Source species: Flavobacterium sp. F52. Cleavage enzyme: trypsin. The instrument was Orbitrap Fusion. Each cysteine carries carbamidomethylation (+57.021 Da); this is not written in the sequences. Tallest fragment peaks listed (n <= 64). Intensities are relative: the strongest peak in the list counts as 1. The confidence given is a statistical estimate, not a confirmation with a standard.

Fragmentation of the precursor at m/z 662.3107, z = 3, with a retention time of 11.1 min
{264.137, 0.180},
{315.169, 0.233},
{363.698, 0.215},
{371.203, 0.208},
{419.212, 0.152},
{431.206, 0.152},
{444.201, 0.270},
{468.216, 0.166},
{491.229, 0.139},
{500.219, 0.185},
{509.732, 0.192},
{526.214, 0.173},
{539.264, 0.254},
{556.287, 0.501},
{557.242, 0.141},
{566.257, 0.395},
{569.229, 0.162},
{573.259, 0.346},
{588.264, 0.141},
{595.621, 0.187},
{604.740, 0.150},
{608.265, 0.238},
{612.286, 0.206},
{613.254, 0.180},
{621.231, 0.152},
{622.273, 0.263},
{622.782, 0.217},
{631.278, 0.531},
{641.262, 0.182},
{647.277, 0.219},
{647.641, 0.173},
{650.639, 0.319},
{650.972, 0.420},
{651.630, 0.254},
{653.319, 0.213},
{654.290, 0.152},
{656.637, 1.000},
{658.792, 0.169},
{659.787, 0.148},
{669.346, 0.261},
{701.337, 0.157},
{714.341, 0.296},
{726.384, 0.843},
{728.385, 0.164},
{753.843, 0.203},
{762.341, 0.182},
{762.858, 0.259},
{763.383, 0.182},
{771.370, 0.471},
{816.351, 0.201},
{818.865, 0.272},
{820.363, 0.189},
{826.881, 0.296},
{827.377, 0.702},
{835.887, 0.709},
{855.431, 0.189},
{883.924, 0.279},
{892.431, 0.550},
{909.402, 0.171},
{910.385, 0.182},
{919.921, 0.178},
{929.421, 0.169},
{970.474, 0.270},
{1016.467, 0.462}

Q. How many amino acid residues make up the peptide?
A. It has 18 residues.

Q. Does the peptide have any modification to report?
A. None to report.

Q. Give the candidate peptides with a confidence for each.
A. SNLENKNTDNEGINASHK
Confidence in the match: 99%

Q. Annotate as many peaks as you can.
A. b3 315.169; y7^2+ 363.698; y3 371.203; y8-H2O^2+ 419.212; b4 444.201; b9-NH3^2+ 500.219; y5-NH3 539.264; y5 556.287; b10-NH3^2+ 557.242; p-NH3^3+ 656.637; b12^2+ 658.792; y13^2+ 714.341; y7 726.384; y14-NH3^2+ 762.858; y14^2+ 771.370; y15-H2O^2+ 826.881; y15-NH3^2+ 827.377; y15^2+ 835.887; y8 855.431; y16-NH3^2+ 883.924; y16^2+ 892.431; b17^2+ 919.921; b9 1016.467